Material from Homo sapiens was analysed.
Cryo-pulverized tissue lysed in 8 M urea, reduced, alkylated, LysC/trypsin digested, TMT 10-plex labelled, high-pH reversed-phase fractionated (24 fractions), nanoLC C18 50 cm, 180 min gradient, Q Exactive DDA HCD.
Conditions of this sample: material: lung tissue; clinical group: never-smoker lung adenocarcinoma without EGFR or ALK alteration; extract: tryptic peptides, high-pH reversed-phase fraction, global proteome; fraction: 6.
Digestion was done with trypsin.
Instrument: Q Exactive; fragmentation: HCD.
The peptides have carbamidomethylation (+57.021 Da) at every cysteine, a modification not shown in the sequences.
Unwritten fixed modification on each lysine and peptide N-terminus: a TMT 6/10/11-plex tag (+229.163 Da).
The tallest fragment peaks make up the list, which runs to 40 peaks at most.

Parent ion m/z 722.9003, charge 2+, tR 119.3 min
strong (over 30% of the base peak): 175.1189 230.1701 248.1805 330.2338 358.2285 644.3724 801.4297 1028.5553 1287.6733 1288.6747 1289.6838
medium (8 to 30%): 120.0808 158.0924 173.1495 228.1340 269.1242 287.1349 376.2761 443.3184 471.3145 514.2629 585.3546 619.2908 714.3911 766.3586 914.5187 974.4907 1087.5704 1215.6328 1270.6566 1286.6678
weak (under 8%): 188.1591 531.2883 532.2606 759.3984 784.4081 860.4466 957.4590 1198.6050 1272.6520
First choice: QINTDLNLER (prob. 0.99)
Mass error: -1.7 ppm
Backbone bonds with an ion: 8 of 9
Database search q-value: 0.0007
Protein's organism: Homo sapiens
Specificity: one end was not made by the enzyme
Peak annotations:
- 158.0924: y1-NH3
- 175.1189: y1
- 228.1340: internal IN
- 230.1701: intact tag
- 287.1349: y2-NH3
- 330.2338: a1
- 358.2285: b1
- 443.3184: a2
- 471.3145: b2
- 514.2629: y4-NH3
- 531.2883: y4
- 585.3546: b3
- 644.3724: y5
- 714.3911: prec-NH3++
- 759.3984: y6
- 784.4081: b5-NH3
- 801.4297: b5
- 860.4466: y7
- 914.5187: b6
- 957.4590: y8-NH3
- 974.4907: y8
- 1028.5553: b7
- 1087.5704: y9